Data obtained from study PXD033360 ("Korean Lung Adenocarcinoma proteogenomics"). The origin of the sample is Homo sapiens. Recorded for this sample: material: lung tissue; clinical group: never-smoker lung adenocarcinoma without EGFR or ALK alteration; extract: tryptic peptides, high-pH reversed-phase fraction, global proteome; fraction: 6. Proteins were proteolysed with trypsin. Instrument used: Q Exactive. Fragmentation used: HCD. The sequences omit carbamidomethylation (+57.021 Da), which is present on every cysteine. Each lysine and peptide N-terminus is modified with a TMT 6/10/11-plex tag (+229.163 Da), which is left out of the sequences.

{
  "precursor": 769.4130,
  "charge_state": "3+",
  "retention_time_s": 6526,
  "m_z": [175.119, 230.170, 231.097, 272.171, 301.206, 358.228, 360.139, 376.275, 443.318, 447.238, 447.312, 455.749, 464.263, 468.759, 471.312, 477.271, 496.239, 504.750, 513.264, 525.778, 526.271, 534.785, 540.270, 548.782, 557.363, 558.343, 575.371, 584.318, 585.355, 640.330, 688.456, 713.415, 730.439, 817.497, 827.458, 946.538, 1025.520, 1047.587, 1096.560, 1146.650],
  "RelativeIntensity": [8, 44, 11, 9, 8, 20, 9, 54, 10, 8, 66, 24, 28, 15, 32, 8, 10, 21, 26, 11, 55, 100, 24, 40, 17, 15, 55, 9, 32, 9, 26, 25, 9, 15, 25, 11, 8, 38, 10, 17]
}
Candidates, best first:
* AGINQNM[Oxidation]DAVTEELQAK (confidence 0.90)
Modifications: oxidation on M7
Calculated mass: 2305.1990 Da
Precursor error: +7.9 ppm
Organism: Homo sapiens
Neutral mass: 2305.217 Da
Peak annotations: y2 447.312, y3 575.371, y1 376.275, intact tag 230.170, y7 1047.587, b3 471.312, b4 585.355, y4 688.456, b6 827.458, b5 713.415, b2 358.228, y8 1146.650, y3-H2O 557.363, y3-NH3 558.343, y5 817.497, int. TE 231.097, y6 946.538, a3 443.318, b9-CH4SO 1096.560, int. TEE 360.139, b8-CH4SO 1025.520, b1 301.206